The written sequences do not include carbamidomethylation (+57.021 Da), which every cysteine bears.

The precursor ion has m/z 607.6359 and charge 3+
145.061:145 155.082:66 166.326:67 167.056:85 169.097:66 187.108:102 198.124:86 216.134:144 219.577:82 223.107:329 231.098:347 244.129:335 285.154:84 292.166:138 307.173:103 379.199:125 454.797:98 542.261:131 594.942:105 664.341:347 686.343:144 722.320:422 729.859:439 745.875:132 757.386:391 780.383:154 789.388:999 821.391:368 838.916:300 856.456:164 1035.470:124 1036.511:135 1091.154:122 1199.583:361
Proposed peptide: SGVSYKYSKVSKEEET, almost certain, 99%
Precursor error: +1.0 ppm; Matched intensity: 66%; Bonds covered: 8 of 15; Organism: Mus musculus; Precursor neutral mass: 1819.886 Da
Labelled peaks:
145.06 b2
169.10 internal-VS-H2O
187.11 internal-VS
216.13 a3
231.10 y2-H2O
244.13 b3
292.17 internal-YK
379.20 internal-SYK
542.26 internal-SYKY
664.34 y11++
722.32 y6
745.88 y12++
780.38 y13-H2O++
789.39 y13++
821.39 y7
838.92 y14++
1036.51 y9
1199.58 y10

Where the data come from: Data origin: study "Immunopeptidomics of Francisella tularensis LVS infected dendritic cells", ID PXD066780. The analysis was done without digesting the sample with a protease. The mass spectrometer was Q Exactive.